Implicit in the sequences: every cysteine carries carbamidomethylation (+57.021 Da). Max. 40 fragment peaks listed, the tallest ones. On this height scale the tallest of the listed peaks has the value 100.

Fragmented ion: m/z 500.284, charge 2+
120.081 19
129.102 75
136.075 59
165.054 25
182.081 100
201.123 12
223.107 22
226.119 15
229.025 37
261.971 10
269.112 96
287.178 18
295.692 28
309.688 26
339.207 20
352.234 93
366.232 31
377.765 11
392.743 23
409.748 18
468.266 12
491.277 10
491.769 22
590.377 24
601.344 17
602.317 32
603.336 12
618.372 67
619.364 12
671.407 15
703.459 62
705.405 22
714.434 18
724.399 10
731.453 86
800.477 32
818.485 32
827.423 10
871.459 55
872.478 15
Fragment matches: 182.081 is y1 +Y, 269.112 is y2 +S, 724.399 is y6, 871.459 is y7 +F, 618.372 is b5, 309.688 is b5^2+, 731.453 is b6 +I, 366.232 is b6^2+, 818.485 is b7 +S, 409.748 is b7^2+, 601.344 is b5-17, 714.434 is b6-17, 800.477 is b7-18, 590.377 is a5, 703.459 is a6, 491.277 is p-18^2+, 491.769 is p-17^2+, 201.123 is int IS, 120.081 is F immonium, 136.075 is Y immonium
Peptide candidates:
#1 KFRSVISY	very strong, 99%
Mods: none
Molecular formula: C47H74N12O12
Bonds covered: 5 of 7
Species: Homo sapiens

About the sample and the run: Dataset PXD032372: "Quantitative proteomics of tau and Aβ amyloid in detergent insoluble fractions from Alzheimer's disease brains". Sample from Homo sapiens. Recorded for this sample: material: frontal cortex; clinical group: Alzheimer's disease. The enzyme used for digestion was Lys-N. Acquisition details: instrument Orbitrap Eclipse, fragmentation HCD.